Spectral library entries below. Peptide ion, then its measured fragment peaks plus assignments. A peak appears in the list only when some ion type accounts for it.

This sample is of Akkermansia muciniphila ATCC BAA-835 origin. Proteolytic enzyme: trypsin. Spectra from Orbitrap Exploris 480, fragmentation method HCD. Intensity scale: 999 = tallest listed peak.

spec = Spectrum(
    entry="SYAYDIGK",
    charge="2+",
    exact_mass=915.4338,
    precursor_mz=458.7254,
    m_z=[129.10, 130.09, 136.08, 147.11, 187.11, 204.13, 223.11, 251.10, 317.22, 432.25, 666.35],
    I=[204, 83, 172, 161, 79, 140, 999, 164, 148, 91, 583],
    annotation=["y1-H2O", "y1-NH3", "immonium Y", "y1", "y2-NH3", "y2", "a2", "b2", "y3", "y4", "y6"]
)
Conf.: high, 99%